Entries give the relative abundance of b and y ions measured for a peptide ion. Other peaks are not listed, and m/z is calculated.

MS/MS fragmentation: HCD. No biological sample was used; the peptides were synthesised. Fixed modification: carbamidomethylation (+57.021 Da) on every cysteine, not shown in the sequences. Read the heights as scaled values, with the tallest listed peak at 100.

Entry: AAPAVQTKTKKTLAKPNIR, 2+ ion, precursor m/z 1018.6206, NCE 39
<pre>
1269.800 (100%) (y11)
499.299 (66%) (y4)
912.562 (63%) (y8)
1040.657 (54%) (y9)
311.171 (54%) (b4)
1168.752 (54%) (y10)
240.134 (47%) (b3)
1397.895 (33%) (y12)
811.515 (32%) (y7)
627.394 (31%) (y5)
175.119 (29%) (y1)
1498.943 (29%) (y13)
947.583 (23%) (y17 2+)
698.431 (23%) (y6)
410.240 (17%) (b5)
</pre>

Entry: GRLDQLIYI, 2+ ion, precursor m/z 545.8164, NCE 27
<pre>
796.468 (100%) (b7)
295.165 (58%) (y2)
683.383 (45%) (b6)
959.531 (20%) (b8)
132.102 (11%) (y1)
570.299 (9%) (b5)
342.195 (7%) (b6 2+)
398.737 (5%) (b7 2+)
442.241 (4%) (b4)
480.269 (2%) (b8 2+)
285.653 (1%) (b5 2+)
</pre>

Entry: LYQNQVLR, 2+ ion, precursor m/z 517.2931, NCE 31
<pre>
757.432 (100%) (y6)
629.373 (53%) (y5)
920.495 (21%) (y7)
175.119 (20%) (y1)
277.155 (19%) (b2)
288.203 (16%) (y2)
460.751 (14%) (y7 2+)
379.219 (10%) (y6 2+)
387.271 (10%) (y3)
515.330 (9%) (y4)
405.213 (6%) (b3)
519.256 (3%) (b4)
746.383 (2%) (b6)
647.315 (2%) (b5)
</pre>

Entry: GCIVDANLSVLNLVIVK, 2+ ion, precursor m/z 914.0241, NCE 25
<pre>
331.143 (100%) (b3)
984.645 (94%) (y9)
218.059 (67%) (b2)
1397.836 (60%) (y13)
1211.772 (45%) (y11)
359.265 (44%) (y3)
798.545 (37%) (y7)
1097.729 (34%) (y10)
430.212 (31%) (b4)
1496.905 (29%) (y14)
246.181 (26%) (y2)
897.613 (25%) (y8)
1282.809 (24%) (y12)
685.461 (23%) (y6)
843.403 (23%) (b8)
616.276 (19%) (b6)
458.334 (18%) (y4)
147.113 (16%) (y1)
545.239 (13%) (b5)
730.319 (9%) (b7)
571.418 (9%) (y5)
805.498 (5%) (y15 2+)
1468.783 (4%) (b14)
930.435 (4%) (b9)
748.956 (4%) (y14 2+)
1609.989 (3%) (y15)
1369.714 (3%) (b13)
1142.587 (3%) (b11)
1029.503 (3%) (b10)
1581.867 (2%) (b15)
1256.630 (1%) (b12)
1680.935 (1%) (b16)
885.513 (1%) (y16 2+)
</pre>

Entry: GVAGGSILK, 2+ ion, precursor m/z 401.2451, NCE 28
<pre>
645.393 (100%) (y7)
574.356 (33%) (y6)
157.097 (30%) (b2)
260.197 (10%) (y2)
517.334 (6%) (y5)
147.113 (4%) (y1)
228.134 (3%) (b3)
323.200 (3%) (y7 2+)
373.281 (2%) (y3)
460.313 (2%) (y4)
285.156 (1%) (b4)
372.734 (1%) (y8 2+)
655.377 (1%) (b8)
</pre>

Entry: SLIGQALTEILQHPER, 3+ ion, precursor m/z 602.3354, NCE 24
<pre>
746.399 (100%) (y13 2+)
802.941 (69%) (y14 2+)
201.123 (46%) (b2)
653.859 (33%) (y11 2+)
561.799 (17%) (y9 2+)
618.341 (14%) (y10 2+)
717.889 (11%) (y12 2+)
538.273 (7%) (y4)
314.207 (7%) (b3)
401.214 (7%) (y3)
499.287 (7%) (b5)
371.229 (4%) (b4)
1122.590 (3%) (y9)
1021.543 (3%) (y8)
666.332 (3%) (y5)
779.416 (3%) (y6)
892.500 (3%) (y7)
570.325 (2%) (b6)
</pre>

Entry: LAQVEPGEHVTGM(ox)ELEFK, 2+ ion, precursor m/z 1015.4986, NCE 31
<pre>
313.187 (100%) (b3)
1489.699 (52%) (y13)
745.353 (47%) (y13 2+)
294.181 (40%) (y2)
412.255 (25%) (b4)
970.455 (23%) (y8)
185.128 (18%) (b2)
1206.582 (16%) (y10)
541.298 (15%) (b5)
147.113 (14%) (y1)
423.224 (11%) (y3)
665.350 (10%) (y5)
536.308 (9%) (y4)
1069.523 (8%) (y9)
869.407 (8%) (y7)
1060.542 (7%) (b10)
961.474 (7%) (b9)
</pre>

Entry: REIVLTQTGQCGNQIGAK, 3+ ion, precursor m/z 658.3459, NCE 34
<pre>
611.388 (100%) (b5)
498.303 (78%) (b4)
147.113 (77%) (y1)
847.409 (72%) (y8)
275.171 (55%) (y3)
687.378 (48%) (y7)
840.494 (38%) (b7)
712.435 (32%) (b6)
1032.489 (29%) (y10)
399.235 (20%) (b3)
388.255 (19%) (y4)
1126.621 (19%) (b10)
516.314 (17%) (y5)
1133.537 (17%) (y11)
218.150 (15%) (y2)
424.208 (15%) (y8 2+)
488.237 (11%) (y9 2+)
</pre>

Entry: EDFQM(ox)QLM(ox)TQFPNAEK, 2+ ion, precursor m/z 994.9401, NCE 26
<pre>
558.288 (100%) (y5)
705.357 (46%) (y6)
1081.498 (30%) (y9)
934.463 (27%) (y8)
1194.582 (20%) (y10)
1322.641 (14%) (y11)
833.415 (11%) (y7)
667.239 (10%) (b5)
908.382 (9%) (b7)
1431.592 (9%) (b11)
1469.676 (9%) (y12)
799.371 (9%) (y13 2+)
872.905 (8%) (y14 2+)
347.193 (8%) (y3)
1055.417 (7%) (b8)
795.298 (7%) (b6)
520.204 (7%) (b4)
735.342 (6%) (y12 2+)
461.235 (6%) (y4)
1284.524 (6%) (b10)
541.253 (5%) (y9 2+)
276.155 (5%) (y2)
147.113 (5%) (y1)
245.077 (4%) (b2)
1156.465 (3%) (b9)
392.145 (3%) (b3)
</pre>

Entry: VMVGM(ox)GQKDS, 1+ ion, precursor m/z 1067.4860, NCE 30
<pre>
738.309 (100%) (y7)
534.241 (96%) (b5)
534.252 (96%) (y5)
837.377 (62%) (y8)
962.443 (58%) (b9)
349.172 (48%) (y3)
231.116 (35%) (b2)
681.287 (32%) (y6)
968.418 (25%) (y9)
477.230 (23%) (y4)
387.206 (22%) (b4)
719.321 (21%) (b7)
847.416 (16%) (b8)
</pre>

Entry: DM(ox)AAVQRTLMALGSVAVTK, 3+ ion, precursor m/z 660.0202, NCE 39
<pre>
263.070 (100%) (b2)
248.160 (77%) (y2)
334.107 (58%) (b3)
147.113 (57%) (y1)
661.388 (50%) (y7)
418.266 (32%) (y4)
347.229 (29%) (y3)
858.495 (20%) (y17 2+)
405.144 (18%) (b4)
774.472 (17%) (y8)
845.509 (15%) (y9)
822.977 (14%) (y16 2+)
445.213 (12%) (b8 2+)
787.458 (12%) (y15 2+)
1002.504 (11%) (b9)
976.550 (10%) (y10)
604.366 (9%) (y6)
737.924 (9%) (y14 2+)
517.334 (8%) (y5)
394.690 (5%) (b7 2+)
1204.581 (5%) (b11)
501.755 (4%) (b9 2+)
504.212 (4%) (b5)
567.276 (3%) (b10 2+)
</pre>

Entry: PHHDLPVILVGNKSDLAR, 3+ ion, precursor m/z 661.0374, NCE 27
<pre>
873.997 (100%) (y16 2+)
235.119 (76%) (b2)
860.458 (34%) (y8)
805.467 (27%) (y15 2+)
455.251 (23%) (b8 2+)
959.527 (19%) (y9)
561.299 (16%) (y5)
747.954 (14%) (y14 2+)
511.793 (13%) (b9 2+)
691.412 (13%) (y13 2+)
909.494 (13%) (b8)
796.410 (11%) (b7)
398.709 (11%) (b7 2+)
1072.611 (11%) (y10)
359.240 (10%) (y3)
600.289 (10%) (b5)
1381.816 (9%) (y13)
372.178 (9%) (b3)
480.267 (8%) (y9 2+)
175.119 (8%) (y1)
803.437 (7%) (y7)
487.205 (6%) (b4)
536.809 (4%) (y10 2+)
349.174 (3%) (b6 2+)
430.733 (3%) (y8 2+)
1185.695 (3%) (y11)
1022.578 (2%) (b9)
593.351 (2%) (y11 2+)
</pre>

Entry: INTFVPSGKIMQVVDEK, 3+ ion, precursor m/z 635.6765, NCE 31
<pre>
665.855 (100%) (y12 2+)
228.134 (26%) (b2)
715.390 (22%) (y13 2+)
839.448 (20%) (y15 2+)
276.155 (19%) (y2)
147.113 (16%) (y1)
1330.703 (14%) (y12)
329.182 (11%) (b3)
617.329 (10%) (y11 2+)
848.418 (10%) (y7)
391.182 (9%) (y3)
896.469 (9%) (y16 2+)
490.251 (6%) (y4)
961.502 (6%) (y8)
717.378 (5%) (y6)
589.319 (5%) (y5)
788.924 (4%) (y14 2+)
476.250 (3%) (b4)
575.319 (2%) (b5)
816.425 (2%) (b8)
573.813 (2%) (y10 2+)
529.306 (1%) (b10 2+)
</pre>

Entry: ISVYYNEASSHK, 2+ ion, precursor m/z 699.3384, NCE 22
<pre>
599.280 (100%) (y10 2+)
642.796 (72%) (y11 2+)
1098.485 (65%) (y9)
935.422 (64%) (y8)
772.358 (44%) (y7)
549.746 (37%) (y9 2+)
201.123 (26%) (b2)
300.192 (23%) (b3)
1197.553 (17%) (y10)
458.236 (15%) (y4)
463.255 (14%) (b4)
658.315 (12%) (y6)
529.273 (12%) (y5)
371.204 (8%) (y3)
1284.585 (7%) (y11)
147.113 (7%) (y1)
284.172 (6%) (y2)
1251.564 (5%) (b11)
626.318 (4%) (b5)
468.215 (4%) (y8 2+)
869.404 (3%) (b7)
740.361 (2%) (b6)
940.441 (2%) (b8)
1027.473 (1%) (b9)
</pre>